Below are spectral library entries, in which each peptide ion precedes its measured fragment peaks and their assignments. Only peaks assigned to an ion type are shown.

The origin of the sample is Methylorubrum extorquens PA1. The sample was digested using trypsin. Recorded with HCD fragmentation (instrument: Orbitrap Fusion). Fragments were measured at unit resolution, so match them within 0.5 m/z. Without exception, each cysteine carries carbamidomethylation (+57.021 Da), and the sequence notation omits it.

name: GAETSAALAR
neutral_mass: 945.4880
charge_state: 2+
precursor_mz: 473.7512
ms2:
  - [129.21, 920, "b2"]
  - [175.21, 420, "y1"]
  - [230.13, 144, "a3"]
  - [246.03, 338, "y2"]
  - [258.10, 211, "b3"]
  - [359.16, 526, "b4"]
  - [428.22, 118, "b5-H2O"]
  - [430.27, 645, "y4"]
  - [431.28, 99, "y4 M+1"]
  - [464.76, 331, "parent-H2O^2"]
  - [499.32, 160, "b6-H2O"]
  - [501.31, 972, "y5"]
  - [502.40, 119, "y5 M+1"]
  - [570.33, 260, "b7-H2O or y6-H2O"]
  - [588.42, 999, "y6"]
  - [589.47, 229, "y6 M+1"]
  - [671.44, 93, "y7-H2O"]
  - [689.47, 895, "y7"]
  - [690.42, 140, "y7 M+1"]
  - [818.58, 180, "y8"]
Conf.: confident, 99%

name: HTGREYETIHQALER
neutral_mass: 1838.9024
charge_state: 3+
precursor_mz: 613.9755
ms2:
  - [110.18, 84, "Imm-H"]
  - [175.16, 192, "y1"]
  - [239.10, 55, "b2"]
  - [377.23, 306, "y6^2"]
  - [478.77, 100, "b8-H2O^2"]
  - [484.33, 36, "y8^2"]
  - [487.69, 103, "b8^2"]
  - [488.30, 230, "y4"]
  - [489.38, 46, "y4 M+1"]
  - [608.25, 999, "parent-H2O^3"]
  - [616.66, 101, "y5"]
  - [676.88, 85, "b11^2"]
  - [712.42, 72, "b12^2"]
  - [753.55, 215, "y6"]
  - [754.68, 125, "y6 M+1"]
  - [801.56, 143, "y13^2"]
  - [833.74, 55, "b14^2"]
  - [852.08, 203, "y14^2"]
  - [974.51, 85, "b8"]
  - [1087.69, 172, "b9"]
  - [1088.75, 39, "b9 M+1"]
Conf.: confident, 99%

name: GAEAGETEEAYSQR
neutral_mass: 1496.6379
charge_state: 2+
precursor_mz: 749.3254
ms2:
  - [129.16, 999, "b2"]
  - [136.16, 329, "Imm-Y"]
  - [175.15, 670, "y1"]
  - [258.06, 487, "b3"]
  - [303.23, 255, "y2"]
  - [329.12, 256, "b4"]
  - [390.24, 737, "y3"]
  - [497.30, 305, "b6-H2O"]
  - [553.20, 699, "y4"]
  - [624.35, 756, "y5"]
  - [753.46, 638, "y6"]
  - [882.55, 279, "y7"]
  - [965.46, 279, "y8-H2O"]
  - [983.52, 941, "y8"]
  - [1169.61, 354, "y10"]
Conf.: confident, 99%